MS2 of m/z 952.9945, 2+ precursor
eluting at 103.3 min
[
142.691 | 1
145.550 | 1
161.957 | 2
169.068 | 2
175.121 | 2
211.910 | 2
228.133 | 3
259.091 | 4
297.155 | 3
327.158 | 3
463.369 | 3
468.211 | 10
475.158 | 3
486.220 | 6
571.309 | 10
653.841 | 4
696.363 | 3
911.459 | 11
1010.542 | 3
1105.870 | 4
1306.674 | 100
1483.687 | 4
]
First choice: EELGGIPAQVSGASFSSLR
ID confidence: very likely
Alternative assignments: none
Precursor mass error: +5.5 ppm
Share of listed intensity explained: 81%
Backbone bonds with an ion: 7 of 18
Protein: Tapasin-related protein (Tapbpl, Q8VD31)
Residues: 343-361
Organism: Mus musculus
Observed mass: 1903.974 Da
Residues the ladder does not order: L3-G5, A8-Q9, S11-L18
Assignments: y1 175.121, int. QV 228.133, b2 259.091, int. PAQ 297.155, b5-H2O 468.211, b5 486.220, y13++ 653.841, b7 696.363, y9 911.459, y10 1010.542, y13 1306.674

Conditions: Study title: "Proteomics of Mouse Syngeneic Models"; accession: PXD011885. Organism(s): Mus musculus. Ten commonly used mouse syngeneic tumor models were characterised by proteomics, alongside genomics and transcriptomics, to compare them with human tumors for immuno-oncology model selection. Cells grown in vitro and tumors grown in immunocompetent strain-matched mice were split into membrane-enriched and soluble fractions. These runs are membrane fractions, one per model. Recorded for this sample: strain: EMT6; tumor type: breast cancer; extract: membrane-enriched fraction. enzyme=trypsin. Run on Q Exactive, fragmented with HCD.